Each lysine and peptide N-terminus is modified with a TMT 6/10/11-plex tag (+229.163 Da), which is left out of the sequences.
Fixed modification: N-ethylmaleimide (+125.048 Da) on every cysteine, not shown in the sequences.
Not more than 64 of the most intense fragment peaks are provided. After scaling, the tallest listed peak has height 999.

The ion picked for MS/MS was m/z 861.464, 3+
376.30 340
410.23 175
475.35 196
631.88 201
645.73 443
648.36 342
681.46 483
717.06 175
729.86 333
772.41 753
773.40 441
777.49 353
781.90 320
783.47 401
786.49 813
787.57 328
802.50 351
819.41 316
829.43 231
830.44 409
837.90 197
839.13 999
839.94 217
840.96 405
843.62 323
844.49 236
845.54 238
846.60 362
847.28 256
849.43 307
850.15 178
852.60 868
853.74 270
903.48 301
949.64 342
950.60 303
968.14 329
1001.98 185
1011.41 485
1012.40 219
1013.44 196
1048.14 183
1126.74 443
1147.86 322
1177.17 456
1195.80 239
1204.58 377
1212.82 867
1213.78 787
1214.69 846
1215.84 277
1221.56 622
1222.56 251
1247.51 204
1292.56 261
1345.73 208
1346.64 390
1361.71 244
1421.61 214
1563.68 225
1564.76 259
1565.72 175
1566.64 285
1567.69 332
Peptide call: TSSASRPNFLAPLPHEMTQLR
Reliability: 99%
Not ruled out: n/a
PTMs: only the fixed ones
Molecular formula: C110[13C]4H185N32[15N]O33S
Intensity explained: 30%
Protein match: SH3 and PX domain-containing protein 2B (Sh3pxd2b, A2AAY5)
Observed mass: 2581.370 Da
Order not shown by the fragments: S2-R6, P7-L10, P14-H15, M17-Q19
Fragment assignments: 786.49 b13^2+ | 1221.56 y10 | 1011.41 y8 | 681.46 b11^2+ | 645.73 b10^2+ or b16^3+ | 1126.74 y20^2+ | 1204.58 b20^2+ | 648.36 y5 | 729.86 b12^2+ | 968.14 b16^2+ | 1147.86 b19^2+ | 819.41 b6 | 903.48 b15^2+ | 1292.56 y11 | 1222.56 y10 iso1 | 1361.71 b11 | 1195.80 b20-18^2+ | 1012.40 y8 iso1 | 410.23 b6^2+

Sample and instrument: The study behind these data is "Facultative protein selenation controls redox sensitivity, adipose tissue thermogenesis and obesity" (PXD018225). Sample from Mus musculus. Cleavage enzyme: trypsin. The spectra come from LTQ Orbitrap Velos, and fragmentation was by CID. MS2 resolution: low (0.5 m/z tolerance).